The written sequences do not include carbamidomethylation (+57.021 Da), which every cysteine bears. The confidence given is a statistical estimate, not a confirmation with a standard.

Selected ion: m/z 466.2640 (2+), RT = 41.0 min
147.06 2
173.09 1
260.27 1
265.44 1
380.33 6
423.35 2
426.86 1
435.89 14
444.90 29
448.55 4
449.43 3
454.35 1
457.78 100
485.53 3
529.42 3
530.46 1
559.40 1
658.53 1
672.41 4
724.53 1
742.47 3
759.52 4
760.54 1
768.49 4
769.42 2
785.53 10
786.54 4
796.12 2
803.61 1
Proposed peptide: [Carbamyl]-ETERLLK
Certainty: probable, 85%
Next best: anything else (unlikely, 15%)
PTMs: carbamylation on the N-terminus
Elemental formula: C39H70N12O14
Monoisotopic mass: 930.5134 Da
Mass error: +0.0 ppm
Cleavages seen: 4 of 6
Stretches of unproven order: T2-E3, R4-L5
Peaks accounted for: 260.27 y2; 380.33 y6²⁺; 529.42 y4; 530.46 y4 iso1; 672.41 b5; 742.47 y6-NH3; 759.52 y6; 760.54 y6 iso1; 768.49 b6-NH3; 769.42 b6-NH3 iso1; 785.53 b6; 786.54 b6 iso1

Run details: The sample was obtained from Bacillus subtilis subsp. subtilis str. 168. Conditions of this sample: strain: 168 trp+; material: cells; extract: Lys-C digest; method: LTQ Orbitrap Elite, CID. Fragmentation type: CID. MS2 resolution: low (0.5 m/z tolerance).